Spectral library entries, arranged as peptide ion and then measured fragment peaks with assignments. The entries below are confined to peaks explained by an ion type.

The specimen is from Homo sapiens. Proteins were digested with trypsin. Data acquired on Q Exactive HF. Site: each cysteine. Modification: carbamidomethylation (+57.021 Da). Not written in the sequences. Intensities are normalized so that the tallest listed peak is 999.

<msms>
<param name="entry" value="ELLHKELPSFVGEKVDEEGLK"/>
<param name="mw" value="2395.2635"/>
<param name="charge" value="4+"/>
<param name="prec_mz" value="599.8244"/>
<mz>215.139 243.134 314.149 317.219 332.160 366.706 423.247 459.249 475.266 511.932 552.283 575.303 595.322 595.572 601.816 621.376 675.352 681.027 681.359 690.331 718.722 718.868 732.406 750.419 767.394 789.400 823.938 845.493 917.494 952.511 1103.559</mz>
<y>714 272 134 226 174 167 263 142 134 635 498 222 279 363 549 130 505 218 384 475 183 690 360 173 999 437 139 223 160 149 400</y>
<assignment>"a(2)" "b(2)" "int PSF-H2O" "y(3)" "int PSF" "b(6)-H2O^2" "b(7)-H2O^2" "y(8)^2" "b(4)-H2O" "y(14)^3" "y(10)^2" "y(5)" "precursor-H2O^4" "precursor-NH3^4" "y(11)^2" "b(5)" "y(12)^2" "y(18)^3" "y(18)^3 M+1" "y(6)" "y(19)^3" "y(13)^2" "b(6)-H2O" "b(6)" "y(14)^2" "y(7)" "y(15)^2" "b(7)-H2O" "y(8)" "y(17)^2" "y(10)"</assignment>
</msms>
Confidence: near certain

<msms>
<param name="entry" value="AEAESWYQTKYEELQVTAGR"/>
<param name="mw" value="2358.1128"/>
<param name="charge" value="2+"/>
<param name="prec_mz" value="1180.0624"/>
<mz>173.091 175.119 201.087 232.141 272.124 274.120 288.119 292.128 303.177 330.130 401.167 404.226 437.179 470.190 488.198 503.295 631.351 646.284 656.266 674.275 744.438 819.328 873.474 1002.519 1044.500 1165.588 1171.543 1293.679 1394.732 1504.774 1522.784 1685.867 1871.918 1872.920 1958.986 2056.975</mz>
<y>150 230 510 192 344 203 183 168 406 101 247 781 95 107 192 293 283 147 226 230 389 100 376 511 98 999 149 610 775 111 819 598 142 201 158 145</y>
<assignment>"a(2)" "y(1)" "b(2)" "y(2)" "b(3)" "int SW" "int AES" "int YQ" "y(3)" "int EAE" "b(4)" "y(4)" "int SWY" "b(5)-H2O" "b(5)" "y(5)" "y(6)" "a(6)" "b(6)-H2O" "b(6)" "y(7)" "b(7)-H2O" "y(8)" "y(9)" "y(17)^2" "y(10)" "precursor-NH3^2" "y(11)" "y(12)" "y(13)-H2O" "y(13)" "y(14)" "y(15)" "y(15) M+1" "y(16)" "b(17)"</assignment>
</msms>
Confidence: near certain